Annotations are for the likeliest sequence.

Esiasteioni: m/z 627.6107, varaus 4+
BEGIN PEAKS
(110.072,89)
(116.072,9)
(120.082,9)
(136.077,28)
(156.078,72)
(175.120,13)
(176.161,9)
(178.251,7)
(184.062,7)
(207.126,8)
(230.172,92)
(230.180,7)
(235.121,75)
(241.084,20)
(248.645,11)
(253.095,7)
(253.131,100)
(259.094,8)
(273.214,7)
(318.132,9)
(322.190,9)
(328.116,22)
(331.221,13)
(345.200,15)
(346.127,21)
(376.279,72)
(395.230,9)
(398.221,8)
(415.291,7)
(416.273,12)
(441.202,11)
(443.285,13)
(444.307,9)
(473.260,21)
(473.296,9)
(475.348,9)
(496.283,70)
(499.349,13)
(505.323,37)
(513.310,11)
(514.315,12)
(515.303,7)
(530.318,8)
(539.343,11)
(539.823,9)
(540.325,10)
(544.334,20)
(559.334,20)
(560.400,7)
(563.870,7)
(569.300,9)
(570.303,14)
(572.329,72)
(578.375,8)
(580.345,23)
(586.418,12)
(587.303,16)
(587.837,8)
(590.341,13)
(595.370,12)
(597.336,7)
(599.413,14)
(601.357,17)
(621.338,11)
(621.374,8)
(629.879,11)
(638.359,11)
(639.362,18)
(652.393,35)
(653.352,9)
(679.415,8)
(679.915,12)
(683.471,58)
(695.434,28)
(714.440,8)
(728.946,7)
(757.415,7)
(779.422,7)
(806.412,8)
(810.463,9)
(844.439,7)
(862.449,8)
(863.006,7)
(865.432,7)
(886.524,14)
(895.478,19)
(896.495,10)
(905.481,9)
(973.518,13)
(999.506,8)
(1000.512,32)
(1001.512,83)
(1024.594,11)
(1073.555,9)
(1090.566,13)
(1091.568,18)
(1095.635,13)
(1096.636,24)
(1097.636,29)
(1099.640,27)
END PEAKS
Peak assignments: 175.120 is y1 +R, 653.352 is y6, 865.432 is y8 +PD, 580.345 is b6²⁺, 629.879 is b7²⁺ +V, 679.415 is b8²⁺ +V, 728.946 is b9²⁺ +V, 844.439 is y16-NH3²⁺, 514.315 is b5-H2O²⁺, 110.072 is H immonium, 230.172 is tag ion, 679.915 is b8²⁺ isotope
Potential peptides:
1. [TMT6plex]-SK[TMT6plex]ELENVVVVSPDHGGVQR, 90%
PTMs: a TMT 6/10/11-plex tag on the N-terminus and a TMT 6/10/11-plex tag on K2 | Chemical formula: C103[13C]8H185N29[15N]2O34 | Theoretical neutral mass: 2506.3909 Da | Precursor mass error: +9.1 ppm | Share of listed intensity explained: 15% | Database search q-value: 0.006 | Source protein: Ribose-phosphate pyrophosphokinase (prs, B8FY56) | Measured neutral mass: 2506.414 Da

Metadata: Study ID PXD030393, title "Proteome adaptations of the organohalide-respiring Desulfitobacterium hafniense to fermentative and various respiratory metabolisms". Species of origin: Desulfitobacterium hafniense DCB-2. Conditions of this sample: strain: DCB-2; material: cells; extract: OFF-Gel peptide fraction; fraction: 05. The protein sample was treated with trypsin for digestion. Instrument = Orbitrap Fusion Lumos; fragmentation = HCD.